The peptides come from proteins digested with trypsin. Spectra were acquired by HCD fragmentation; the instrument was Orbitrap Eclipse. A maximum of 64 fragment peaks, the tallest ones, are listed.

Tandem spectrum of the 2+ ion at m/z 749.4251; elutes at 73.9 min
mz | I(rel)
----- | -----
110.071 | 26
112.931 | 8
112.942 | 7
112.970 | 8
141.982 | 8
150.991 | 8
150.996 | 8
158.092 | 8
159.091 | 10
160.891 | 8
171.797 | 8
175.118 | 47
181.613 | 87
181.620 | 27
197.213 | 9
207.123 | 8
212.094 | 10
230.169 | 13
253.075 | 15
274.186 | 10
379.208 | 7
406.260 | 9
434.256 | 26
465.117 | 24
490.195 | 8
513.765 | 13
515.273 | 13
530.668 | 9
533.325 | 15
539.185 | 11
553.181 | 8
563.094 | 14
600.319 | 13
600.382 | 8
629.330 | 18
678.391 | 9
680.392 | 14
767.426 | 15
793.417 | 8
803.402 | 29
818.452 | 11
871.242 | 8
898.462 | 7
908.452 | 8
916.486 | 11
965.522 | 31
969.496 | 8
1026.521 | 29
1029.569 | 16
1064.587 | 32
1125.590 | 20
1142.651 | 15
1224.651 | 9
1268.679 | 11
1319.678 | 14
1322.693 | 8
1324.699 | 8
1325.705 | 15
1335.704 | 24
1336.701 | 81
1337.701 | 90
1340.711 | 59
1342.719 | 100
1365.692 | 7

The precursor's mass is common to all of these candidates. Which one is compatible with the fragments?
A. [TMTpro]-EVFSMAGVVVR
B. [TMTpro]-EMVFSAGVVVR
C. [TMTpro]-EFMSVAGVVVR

A ([TMTpro]-EVFSMAGVVVR).

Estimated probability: 0.99
Fragment ions: 158.09 = y1-NH3, 175.12 = y1, 274.19 = y2, 406.26 = a1, 434.26 = b1, 533.33 = b2, 600.38 = y6, 680.39 = b3, 767.43 = b4, 818.45 = y8, 898.46 = b5, 965.52 = y9, 969.50 = b6, 1026.52 = b7, 1064.59 = y10, 1125.59 = b8, 1224.65 = b9